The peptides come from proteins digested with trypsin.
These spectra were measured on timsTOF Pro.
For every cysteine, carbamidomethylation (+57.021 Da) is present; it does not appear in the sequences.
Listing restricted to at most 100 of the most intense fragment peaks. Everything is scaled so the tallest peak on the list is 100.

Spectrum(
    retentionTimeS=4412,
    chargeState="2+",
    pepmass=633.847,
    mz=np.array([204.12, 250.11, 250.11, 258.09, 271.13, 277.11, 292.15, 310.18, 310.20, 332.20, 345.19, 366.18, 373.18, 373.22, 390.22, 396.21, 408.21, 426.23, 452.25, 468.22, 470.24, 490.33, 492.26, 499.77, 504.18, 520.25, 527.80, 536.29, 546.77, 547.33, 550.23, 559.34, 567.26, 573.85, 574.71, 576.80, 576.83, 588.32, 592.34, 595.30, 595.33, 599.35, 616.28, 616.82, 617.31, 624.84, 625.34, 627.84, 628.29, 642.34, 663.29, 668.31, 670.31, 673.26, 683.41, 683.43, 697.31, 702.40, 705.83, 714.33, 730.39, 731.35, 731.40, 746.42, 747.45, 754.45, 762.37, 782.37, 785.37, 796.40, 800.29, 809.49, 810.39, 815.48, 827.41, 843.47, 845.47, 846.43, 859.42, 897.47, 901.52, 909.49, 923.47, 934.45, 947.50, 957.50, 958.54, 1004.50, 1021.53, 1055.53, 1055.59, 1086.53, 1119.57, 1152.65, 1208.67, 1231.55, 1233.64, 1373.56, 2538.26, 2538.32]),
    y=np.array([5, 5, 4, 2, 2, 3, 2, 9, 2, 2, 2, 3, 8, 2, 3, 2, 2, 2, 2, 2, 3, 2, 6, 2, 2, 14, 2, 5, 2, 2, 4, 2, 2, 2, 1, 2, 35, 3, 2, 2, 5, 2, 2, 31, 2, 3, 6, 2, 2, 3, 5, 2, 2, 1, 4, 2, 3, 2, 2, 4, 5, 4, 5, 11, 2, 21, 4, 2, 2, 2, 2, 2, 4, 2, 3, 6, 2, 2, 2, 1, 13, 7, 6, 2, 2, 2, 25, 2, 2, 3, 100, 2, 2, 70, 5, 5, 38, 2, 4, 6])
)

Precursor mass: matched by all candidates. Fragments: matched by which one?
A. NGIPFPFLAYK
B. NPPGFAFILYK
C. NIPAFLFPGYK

Best fit: B
Tally of matched b and y ions: 4 for A, 11 for B and 4 for C.

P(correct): 99%
Assigned peaks: 310.18 is y2, 366.18 is b4, 373.18 is int. PGFA, 470.24 is int. PPGFA, 520.25 is int. PGFAF, 567.26 is b6-NH3, 576.83 is y10++, 617.31 is int. PPGFAF, 624.84 is precursor-H2O++, 625.34 is precursor-NH3++, 683.41 is y5, 714.33 is b7-NH3, 731.35 is b7, 754.45 is y6, 827.41 is b8-NH3, 901.52 is y7, 957.50 is b9, 958.54 is y8, 1055.59 is y9, 1152.65 is y10